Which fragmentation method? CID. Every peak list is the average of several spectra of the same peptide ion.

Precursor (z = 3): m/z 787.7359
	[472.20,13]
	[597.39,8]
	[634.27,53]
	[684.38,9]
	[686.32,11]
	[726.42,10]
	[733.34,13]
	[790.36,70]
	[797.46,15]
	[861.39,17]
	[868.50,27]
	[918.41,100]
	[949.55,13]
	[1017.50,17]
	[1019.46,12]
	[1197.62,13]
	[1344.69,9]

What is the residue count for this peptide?
It has 23 residues.

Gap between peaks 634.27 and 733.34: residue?
Gap: 99.07 | Match: valine (V) | Residue mass: 99.07

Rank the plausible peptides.
LVLATVEAAVDDFVGAGVSEQDR (confident)

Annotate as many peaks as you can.
| m/z | ion |
|---|---|
| 597.39 | b6 |
| 634.27 | y5 |
| 726.42 | b7 |
| 733.34 | y6 |
| 790.36 | y7 |
| 797.46 | b8 |
| 861.39 | y8 |
| 868.50 | b9 |
| 918.41 | y9 |
| 949.55 | b10-H2O |
| 1017.50 | y10 |
| 1197.62 | b12 |
| 1344.69 | b13 |

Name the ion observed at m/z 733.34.
For m/z 733.34, the assignment is y6: the last 6 residues (VSEQDR), charge 1+.

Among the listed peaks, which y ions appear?
y5, y6, y7, y8, y9 and y10.

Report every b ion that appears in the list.
b6, b7, b8, b9, b12 and b13.